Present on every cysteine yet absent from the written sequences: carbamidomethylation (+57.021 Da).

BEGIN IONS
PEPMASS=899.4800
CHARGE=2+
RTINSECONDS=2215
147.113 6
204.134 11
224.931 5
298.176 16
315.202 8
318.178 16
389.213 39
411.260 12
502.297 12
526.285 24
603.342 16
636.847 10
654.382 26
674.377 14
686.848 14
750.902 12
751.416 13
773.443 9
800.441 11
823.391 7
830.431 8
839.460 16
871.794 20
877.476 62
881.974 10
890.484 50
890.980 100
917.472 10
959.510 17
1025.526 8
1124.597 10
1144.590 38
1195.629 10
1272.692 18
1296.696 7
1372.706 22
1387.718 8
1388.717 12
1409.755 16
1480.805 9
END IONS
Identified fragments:
147.113 → y1+
204.134 → y2+
318.178 → y3+
389.213 → y4+
502.297 → y5+
603.342 → y6+
674.377 → y7+
773.443 → y8+
959.510 → y10+
1144.590 → y12+
1272.692 → y13+
636.847 → y13++
1387.718 → y14+
750.902 → y15++
800.441 → y16++
298.176 → b3+
411.260 → b4+
526.285 → b5+
654.382 → b6+
839.460 → b8+
1025.526 → b10+
1124.597 → b11+
1195.629 → b12+
1296.696 → b13+
1409.755 → b14+
1480.805 → b15+
890.484 → precursor-H2O++
890.980 → precursor-NH3++
1388.717 → y14+ M+1
Candidate peptides:
  TPVLDKGQGEVATIANGK (prob. 90%)
Molecular formula: C77H132N22O27
Calculated mass: 1796.9632 Da
Precursor error: -9.9 ppm
Share of listed intensity explained: 76%
Protein: C-Jun-amino-terminal kinase-interacting protein 3 (MAPK8IP3, Q9UPT6)
Position in protein: 868-885
Species: Homo sapiens
Residues whose order the peaks leave open: T1-P2, G7-Q8, G9-E10

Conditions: The sample originates from Homo sapiens. The fragments were produced by HCD.